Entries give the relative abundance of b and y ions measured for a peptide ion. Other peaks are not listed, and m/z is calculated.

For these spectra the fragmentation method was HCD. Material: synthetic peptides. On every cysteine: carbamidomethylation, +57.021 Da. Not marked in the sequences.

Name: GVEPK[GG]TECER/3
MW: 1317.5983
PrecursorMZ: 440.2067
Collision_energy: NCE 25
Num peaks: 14
157.10 24 b2
175.12 4 y1
286.14 4 b3
304.16 3 y2
347.64 2 y5^2
464.19 15 y3
468.71 6 y6^2
508.23 5 b8^2
517.24 100 y7^2
572.75 49 b9^2
581.76 4 y8^2
593.23 10 y4
694.28 17 y5
936.42 3 y6

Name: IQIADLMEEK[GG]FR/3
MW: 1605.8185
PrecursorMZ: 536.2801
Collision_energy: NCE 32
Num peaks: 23
175.12 10 y1
242.15 54 b2
322.19 25 y2
347.19 2 y4^2
355.23 8 b3
411.71 2 y5^2
426.27 3 b4
477.23 9 y6^2
533.77 5 y7^2
541.30 24 b5
564.33 35 y3
591.28 5 y8^2
626.80 8 y9^2
654.38 14 b6
683.35 5 y10^2
693.37 61 y4
747.37 2 y11^2
785.42 3 b7
822.41 100 y5
953.45 49 y6
1066.54 12 y7
1181.56 17 y8
1252.60 16 y9

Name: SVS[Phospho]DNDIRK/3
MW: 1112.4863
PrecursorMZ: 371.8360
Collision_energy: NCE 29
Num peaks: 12
147.11 28 y1
187.11 30 b2
208.65 48 y3^2
266.17 6 y4^2
303.21 44 y2
323.19 62 y5^2
380.70 25 y6^2
416.30 100 y3
464.20 8 y7^2
531.32 79 y4
645.37 50 y5
760.39 13 y6

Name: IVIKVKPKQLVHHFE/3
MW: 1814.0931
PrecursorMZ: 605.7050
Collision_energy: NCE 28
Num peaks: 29
148.06 8 y1
213.16 47 b2
295.13 24 y2
326.24 5 b3
341.25 3 b6^2
432.19 22 y3
453.83 8 b8^2
454.34 6 b4
455.23 3 y7^2
517.86 8 b9^2
553.41 6 b5
567.81 10 y9^2
569.25 11 y4
574.40 5 b10^2
623.93 8 b11^2
631.85 10 y10^2
668.32 7 y5
681.39 28 y11^2
681.50 2 b6
692.46 29 b12^2
745.44 47 y12^2
760.99 24 b13^2
781.40 9 y6
801.98 100 y13^2
851.51 11 y14^2
906.65 2 b8
909.46 4 y7
1034.71 2 b9
1134.61 7 y9

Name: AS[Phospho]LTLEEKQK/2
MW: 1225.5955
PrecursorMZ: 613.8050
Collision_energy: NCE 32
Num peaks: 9
147.11 23 y1
275.17 26 y2
387.72 9 y6^2
403.27 25 y3
438.25 25 y7^2
532.31 24 y4
661.35 70 y5
774.44 78 y6
875.48 100 y7

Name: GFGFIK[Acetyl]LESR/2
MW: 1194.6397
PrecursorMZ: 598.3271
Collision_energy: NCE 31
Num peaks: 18
175.12 5 y1
205.10 29 b2
262.12 32 b3
262.15 26 y2
337.70 4 y5^2
391.19 20 y3
394.24 17 y6^2
409.19 11 b4
467.77 7 y7^2
496.28 1 y8^2
504.28 47 y4
522.27 3 b5
569.82 1 y9^2
674.38 100 y5
692.38 2 b6
787.47 79 y6
934.54 14 y7
991.56 55 y8

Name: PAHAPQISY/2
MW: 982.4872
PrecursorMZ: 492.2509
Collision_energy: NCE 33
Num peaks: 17
169.10 2 b2
182.08 74 y1
237.63 2 b5^2
269.11 72 y2
301.66 54 b6^2
306.16 23 b3
358.20 6 b7^2
377.19 69 b4
382.20 2 y3
401.71 7 b8^2
474.25 9 b5
602.30 100 b6
607.31 3 y5
678.35 1 y6
715.39 25 b7
802.42 7 b8
886.44 1 y8

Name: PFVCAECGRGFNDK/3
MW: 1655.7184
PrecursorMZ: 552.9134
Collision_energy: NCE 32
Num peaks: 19
147.11 23 y1
245.13 52 b2
262.14 9 y2
344.20 8 b3
376.18 7 y3
477.22 8 y8^2
504.23 6 b4
541.74 6 y9^2
577.26 22 y10^2
580.27 2 y5
657.27 100 y11^2
698.30 6 b12^2
706.81 99 y12^2
780.34 55 y13^2
793.40 6 y7
953.43 13 y8
1082.47 13 y9
1153.51 24 y10
1313.54 11 y11

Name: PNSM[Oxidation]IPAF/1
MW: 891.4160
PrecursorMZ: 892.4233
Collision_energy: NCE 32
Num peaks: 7
212.10 14 b2
299.14 24 b3
334.18 16 y3
446.17 100 b4
447.26 5 y4
559.25 36 b5
727.34 2 b7

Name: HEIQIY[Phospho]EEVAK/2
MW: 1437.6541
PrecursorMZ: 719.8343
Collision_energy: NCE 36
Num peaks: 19
147.11 51 y1
218.15 50 y2
267.11 100 b2
317.22 17 y3
380.19 26 b3
432.69 6 b6^2
446.26 11 y4
508.25 36 b4
575.30 9 y5
621.34 34 b5
818.33 17 y6
864.37 16 b6
931.42 10 y7
993.41 22 b7
1122.45 29 b8
1172.56 19 y9
1221.52 5 b9
1292.56 2 b10
1301.60 6 y10

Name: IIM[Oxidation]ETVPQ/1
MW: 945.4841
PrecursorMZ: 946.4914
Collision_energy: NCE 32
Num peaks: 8
147.08 12 y1
227.18 14 b2
244.13 100 y2
343.20 7 y3
374.21 77 b3
503.25 29 b4
604.30 36 b5
703.37 17 b6

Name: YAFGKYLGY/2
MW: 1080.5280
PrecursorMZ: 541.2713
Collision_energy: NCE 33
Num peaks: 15
182.08 88 y1
235.11 100 b2
239.10 39 y2
352.19 4 y3
382.18 6 b3
424.22 12 y7^2
439.20 3 b4
515.25 11 y4
567.29 20 b5
643.34 16 y5
700.37 68 y6
730.36 10 b6
843.44 8 b7
847.43 88 y7
918.47 36 y8